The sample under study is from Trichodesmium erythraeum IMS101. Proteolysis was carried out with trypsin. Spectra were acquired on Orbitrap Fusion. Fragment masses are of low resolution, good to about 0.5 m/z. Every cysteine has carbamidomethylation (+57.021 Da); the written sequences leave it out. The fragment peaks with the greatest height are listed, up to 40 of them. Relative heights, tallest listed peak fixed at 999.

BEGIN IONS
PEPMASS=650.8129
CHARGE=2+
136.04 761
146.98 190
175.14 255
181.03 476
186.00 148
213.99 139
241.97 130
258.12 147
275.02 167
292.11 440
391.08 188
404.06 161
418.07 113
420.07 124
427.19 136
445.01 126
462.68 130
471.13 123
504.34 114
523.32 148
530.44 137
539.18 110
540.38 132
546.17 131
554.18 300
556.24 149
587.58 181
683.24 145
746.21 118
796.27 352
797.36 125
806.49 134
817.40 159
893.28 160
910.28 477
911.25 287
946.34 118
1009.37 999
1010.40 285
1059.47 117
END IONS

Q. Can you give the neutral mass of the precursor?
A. The m/z less the proton mass (1.00728), all multiplied by 2, is 1299.611 Da.

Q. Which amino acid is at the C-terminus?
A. Arginine, written R.

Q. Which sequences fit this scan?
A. YQVNLEYSER
Confidence in the match: 99%
Also possible: none

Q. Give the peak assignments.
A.
1009.37: y8
910.28: y7
292.11: b2
796.27: y6
554.18: y4
911.25: y7 M+1
1010.40: y8 M+1
175.14: y1
391.08: y3 or b3
275.02: b2-NH3
893.28: b7-NH3 or y7-NH3
683.24: y5
797.36: y6 M+1

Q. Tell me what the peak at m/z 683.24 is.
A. Identity of m/z 683.24: y5 - the last 5 residues (EYSER), charge 1+.

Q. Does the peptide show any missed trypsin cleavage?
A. Zero missed sites.

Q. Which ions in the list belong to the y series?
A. y1, y4, y5, y6, y7 and y8.

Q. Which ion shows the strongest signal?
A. The ion y8 accounts for m/z 1009.37: the last 8 residues (VNLEYSER), charge 1+.